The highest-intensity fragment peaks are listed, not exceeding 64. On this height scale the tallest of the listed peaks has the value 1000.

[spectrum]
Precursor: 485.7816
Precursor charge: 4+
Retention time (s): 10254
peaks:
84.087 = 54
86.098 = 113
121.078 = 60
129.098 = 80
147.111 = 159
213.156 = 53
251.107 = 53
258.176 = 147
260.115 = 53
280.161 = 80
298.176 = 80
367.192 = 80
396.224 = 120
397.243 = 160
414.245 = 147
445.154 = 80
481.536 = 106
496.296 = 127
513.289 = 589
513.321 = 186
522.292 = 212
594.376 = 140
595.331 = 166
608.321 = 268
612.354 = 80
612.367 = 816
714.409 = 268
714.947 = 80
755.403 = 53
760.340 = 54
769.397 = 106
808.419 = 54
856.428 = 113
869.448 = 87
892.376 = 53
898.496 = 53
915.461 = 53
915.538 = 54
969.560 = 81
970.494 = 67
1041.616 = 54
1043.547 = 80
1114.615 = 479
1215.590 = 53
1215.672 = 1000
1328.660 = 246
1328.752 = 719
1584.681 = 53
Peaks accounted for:
  147.111 y1 +K
  915.538 y8
  1043.547 y9 +Q
  522.292 y9^2
  1114.615 y10 +A
  1215.672 y11 +T
  608.321 y11^2
  1328.752 y12 +I
  714.409 y13^2 +V
  414.245 b4
  513.289 b5 +V
  612.367 b6 +V
  898.496 y8-NH3
  755.403 y14-NH3^2
  396.224 b4-H2O
  496.296 b5-NH3
  594.376 b6-H2O
  595.331 b6-NH3
  298.176 b6-NH3^2
  481.536 precursor-NH3^4
  397.243 int. PTVV
  86.098 imm. L/I
Suggested sequence: KSPTVVITAQAVRNDNVK, probability 0.90
Modifications: none; Chemical formula: C83H146N26O27; Calculated mass: 1939.0851 Da; Precursor error: +6.3 ppm; Bonds covered: 8 of 17; Precursor neutral mass: 1939.097 Da

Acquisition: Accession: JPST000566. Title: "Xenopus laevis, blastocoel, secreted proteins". organism=Xenopus laevis. The peptides result from digestion with trypsin.